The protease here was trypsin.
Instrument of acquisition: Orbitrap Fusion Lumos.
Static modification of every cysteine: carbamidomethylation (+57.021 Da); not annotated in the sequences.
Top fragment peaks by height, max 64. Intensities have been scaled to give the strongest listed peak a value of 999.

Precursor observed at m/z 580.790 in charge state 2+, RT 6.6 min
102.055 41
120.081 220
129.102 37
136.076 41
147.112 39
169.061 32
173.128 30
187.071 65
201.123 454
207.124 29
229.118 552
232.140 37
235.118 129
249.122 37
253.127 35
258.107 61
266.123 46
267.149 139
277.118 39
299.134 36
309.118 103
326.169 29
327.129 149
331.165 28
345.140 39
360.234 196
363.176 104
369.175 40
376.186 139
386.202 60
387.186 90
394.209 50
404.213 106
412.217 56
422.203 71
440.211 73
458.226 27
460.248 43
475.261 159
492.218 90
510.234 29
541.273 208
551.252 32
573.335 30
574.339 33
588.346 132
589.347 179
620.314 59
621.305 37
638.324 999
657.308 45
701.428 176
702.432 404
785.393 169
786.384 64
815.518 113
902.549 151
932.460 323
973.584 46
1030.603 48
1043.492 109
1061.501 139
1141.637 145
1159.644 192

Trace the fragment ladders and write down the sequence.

With a charge of 2+, the precursor at m/z 580.790 amounts to 1159.565 Da as a neutral molecule.

Beginning at water plus a proton (19.018), read the y ions from the C-terminus:
y1 147.112: +128.094 = K
y3 404.213: +257.101 = tentatively A + W, or C(+57.02) + P, or E + Q, order unknown
y4 541.273: +137.060 = H
y5 638.324: +97.051 = P
y6 785.393: +147.069 = F
y7 932.460: +147.067 = F
y8 1061.501: +129.041 = E
The last y ion falls 99.07 short of MH+, which corresponds to V

Series: b; read from: N-terminus; start: a proton (1.007):
b2 229.118: +228.111 = tentatively D + L/I, or E + V, or M + P, order unknown
b3 376.186: +147.068 = F

That gives VEFFPH(257.101 Da)K; these steps do not settle the rest.

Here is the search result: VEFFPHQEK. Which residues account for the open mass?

257.101 Da is QE, whose residues add up to 257.101.
Calculated mass 1159.566 Da; observed 1159.565 Da.

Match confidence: 99%
Interpreted peaks:
102.06	immonium E
120.08	immonium F
129.10	y1-H2O
147.11	y1
201.12	a2
207.12	internal PH-CO
229.12	b2
235.12	internal PH
249.12	internal EF-CO
258.11	internal QE
266.12	internal HQ
277.12	internal EF
363.18	internal PHQ
376.19	b3
386.20	y3-H2O
387.19	y3-NH3
404.21	y3
492.22	internal PHQE
541.27	y4
638.32	y5
785.39	y6
932.46	y7
1043.49	y8-H2O
1061.50	y8